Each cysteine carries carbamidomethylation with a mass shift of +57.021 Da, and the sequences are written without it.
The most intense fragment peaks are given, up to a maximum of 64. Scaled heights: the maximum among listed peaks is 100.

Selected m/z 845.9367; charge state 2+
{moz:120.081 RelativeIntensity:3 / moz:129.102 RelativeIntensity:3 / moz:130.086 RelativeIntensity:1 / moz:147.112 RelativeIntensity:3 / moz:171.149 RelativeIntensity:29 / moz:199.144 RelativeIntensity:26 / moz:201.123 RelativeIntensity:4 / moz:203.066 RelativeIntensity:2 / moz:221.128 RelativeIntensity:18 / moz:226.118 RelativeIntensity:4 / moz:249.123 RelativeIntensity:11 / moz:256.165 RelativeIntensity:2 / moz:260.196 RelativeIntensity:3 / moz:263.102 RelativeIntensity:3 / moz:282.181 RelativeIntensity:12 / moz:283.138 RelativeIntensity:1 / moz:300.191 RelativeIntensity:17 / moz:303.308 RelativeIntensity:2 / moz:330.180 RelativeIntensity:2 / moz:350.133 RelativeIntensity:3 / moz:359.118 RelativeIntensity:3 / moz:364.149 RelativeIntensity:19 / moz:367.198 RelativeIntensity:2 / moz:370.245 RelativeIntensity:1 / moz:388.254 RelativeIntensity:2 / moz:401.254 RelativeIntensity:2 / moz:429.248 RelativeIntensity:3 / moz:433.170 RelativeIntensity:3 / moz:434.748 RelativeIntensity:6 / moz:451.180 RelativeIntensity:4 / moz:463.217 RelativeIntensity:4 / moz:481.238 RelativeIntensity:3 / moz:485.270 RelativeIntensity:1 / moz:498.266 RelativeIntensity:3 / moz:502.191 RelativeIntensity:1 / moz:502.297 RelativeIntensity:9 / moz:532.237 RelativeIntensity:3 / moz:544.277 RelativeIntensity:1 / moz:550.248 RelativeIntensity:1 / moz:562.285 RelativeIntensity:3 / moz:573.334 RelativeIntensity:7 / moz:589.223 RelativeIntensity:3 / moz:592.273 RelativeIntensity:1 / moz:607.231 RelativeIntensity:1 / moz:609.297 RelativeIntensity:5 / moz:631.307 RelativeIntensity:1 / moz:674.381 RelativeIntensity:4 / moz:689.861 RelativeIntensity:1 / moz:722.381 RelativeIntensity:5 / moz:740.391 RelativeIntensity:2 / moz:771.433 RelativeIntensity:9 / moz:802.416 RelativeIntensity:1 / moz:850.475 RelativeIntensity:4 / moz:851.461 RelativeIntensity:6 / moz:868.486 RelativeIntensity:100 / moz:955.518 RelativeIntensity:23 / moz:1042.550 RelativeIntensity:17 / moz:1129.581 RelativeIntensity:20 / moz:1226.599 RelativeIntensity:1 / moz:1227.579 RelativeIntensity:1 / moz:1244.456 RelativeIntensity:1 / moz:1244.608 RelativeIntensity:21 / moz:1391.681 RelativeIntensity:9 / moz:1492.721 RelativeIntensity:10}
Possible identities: {"VVTFN[Deamidated]SSSPPTANQLK": 0.99}
Modifications: deamidation on N5
Calculated monoisotopic mass: 1689.8574 Da
Precursor error: +0.9 ppm
Matched intensity: 91%
Cleavages seen: 14 of 15
Protein: Hemicentin-1 (HMCN1, A0A2B4SKM3)
Position in protein: 508-523
Taxon: Stylophora pistillata
Residues the ladder does not order: none
Identified fragments:
* 868.486 = y8
* 171.149 = a2
* 199.144 = b2
* 955.518 = y9
* 1244.608 = y12
* 1129.581 = y11
* 364.149 = internal TFN[Deamidated]
* 221.128 = internal TF-CO
* 300.191 = b3
* 1042.550 = y10
* 282.181 = b3-H2O
* 249.123 = internal TF
* 1492.721 = y14
* 771.433 = y7
* 1391.681 = y13
* 502.297 = y4
* 573.334 = y5
* 851.461 = y8-NH3
* 434.748 = y8^2+
* 609.297 = internal PPTANQ
* 201.123 = internal VT
* 463.217 = internal VTFN[Deamidated]
* 451.180 = internal TFN[Deamidated]S
* 850.475 = y8-H2O
* 674.381 = y6
* 263.102 = internal FN[Deamidated]
* 562.285 = b5
* 429.248 = b4-H2O
* 120.081 = imm(F)
* 260.196 = y2
* 147.112 = y1
* 350.133 = internal FN[Deamidated]S
* 481.238 = internal PPTAN
* 129.102 = y1-H2O
* 367.198 = internal PPTA
* 203.066 = internal N[Deamidated]S
* 388.254 = y3
* 544.277 = b5-H2O
* 1226.599 = y12-H2O
* 485.270 = y4-NH3
* 631.307 = b6-H2O
* 370.245 = y3-H2O
* 130.086 = y1-NH3
* 1227.579 = y12-NH3

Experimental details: This one is from Stylophora pistillata. Conditions of this sample: material: skeleton (cleaned skeletal powder); treatment: BS3 cross-linking; extract: EDTA-soluble skeletal organic matrix. Cleaved with trypsin. Spectra from Q Exactive HF.